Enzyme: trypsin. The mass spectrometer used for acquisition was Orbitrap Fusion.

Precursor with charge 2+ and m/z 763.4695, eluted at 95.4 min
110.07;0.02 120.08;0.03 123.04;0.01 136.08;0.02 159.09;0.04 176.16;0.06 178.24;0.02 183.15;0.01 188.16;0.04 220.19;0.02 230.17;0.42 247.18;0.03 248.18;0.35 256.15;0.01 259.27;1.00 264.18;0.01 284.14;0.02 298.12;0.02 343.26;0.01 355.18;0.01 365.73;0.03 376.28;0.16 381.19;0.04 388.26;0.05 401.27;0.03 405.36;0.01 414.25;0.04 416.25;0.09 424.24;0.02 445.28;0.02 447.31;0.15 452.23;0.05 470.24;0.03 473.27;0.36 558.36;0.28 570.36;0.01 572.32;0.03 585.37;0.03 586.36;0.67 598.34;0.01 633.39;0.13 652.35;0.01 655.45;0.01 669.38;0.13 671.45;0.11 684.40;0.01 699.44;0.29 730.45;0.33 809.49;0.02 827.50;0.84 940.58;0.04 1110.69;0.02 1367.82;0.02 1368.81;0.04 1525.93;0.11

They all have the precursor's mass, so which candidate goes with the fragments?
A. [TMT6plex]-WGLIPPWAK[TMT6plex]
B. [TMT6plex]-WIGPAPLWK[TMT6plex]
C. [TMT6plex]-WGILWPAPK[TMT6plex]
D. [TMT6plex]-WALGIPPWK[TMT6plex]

A, [TMT6plex]-WGLIPPWAK[TMT6plex]. Count the b and y ions that match: 13 for A, 5 for B, 9 for C and 3 for D.

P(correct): 99%
Peak labels:
159.09 W immonium
230.17 cleaved tag
256.15 PW-CO internal
284.14 PW internal
355.18 PWA internal
365.73 y4++
376.28 y1
381.19 PPW internal
388.26 a1
414.25 y5++
416.25 b1
445.28 a2
447.31 y2
452.23 PPWA internal
473.27 b2
558.36 a3
586.36 b3
633.39 y3
671.45 a4
699.44 b4
730.45 y4
827.50 y5
940.58 y6
1110.69 y8
1525.93 prec